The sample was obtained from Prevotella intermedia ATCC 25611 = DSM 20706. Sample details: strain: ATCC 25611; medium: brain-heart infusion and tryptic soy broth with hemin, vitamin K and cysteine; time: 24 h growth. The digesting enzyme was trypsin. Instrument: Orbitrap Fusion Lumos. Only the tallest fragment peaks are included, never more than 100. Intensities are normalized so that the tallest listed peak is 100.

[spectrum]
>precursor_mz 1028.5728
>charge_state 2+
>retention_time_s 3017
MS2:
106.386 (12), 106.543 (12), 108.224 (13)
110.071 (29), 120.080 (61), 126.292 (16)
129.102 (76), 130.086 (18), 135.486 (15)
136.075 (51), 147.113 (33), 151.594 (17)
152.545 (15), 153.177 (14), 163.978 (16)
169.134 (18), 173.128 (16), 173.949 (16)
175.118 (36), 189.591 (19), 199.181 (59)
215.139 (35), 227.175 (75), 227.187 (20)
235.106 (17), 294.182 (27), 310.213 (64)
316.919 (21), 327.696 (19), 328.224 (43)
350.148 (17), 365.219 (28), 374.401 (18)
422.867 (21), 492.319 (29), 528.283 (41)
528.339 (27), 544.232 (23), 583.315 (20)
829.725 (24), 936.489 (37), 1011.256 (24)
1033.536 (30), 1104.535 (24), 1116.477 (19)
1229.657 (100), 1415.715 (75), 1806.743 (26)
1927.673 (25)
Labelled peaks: 120.080 F immonium | 129.102 y1-H2O | 130.086 y1-NH3 | 136.075 Y immonium | 147.113 y1 | 199.181 a2 | 215.139 int. LT | 227.175 b2 | 235.106 int. YA | 294.182 y2 | 310.213 b3-H2O | 328.224 b3 | 365.219 y3 | 528.283 y4 | 528.339 b5 | 1033.536 y8 | 1229.657 y10 | 1415.715 y12
Call: ILTLSLGEPVKTFEYAFK, confident, 99%
Calculated monoisotopic mass: 2055.1292 Da
Share of listed intensity explained: 58%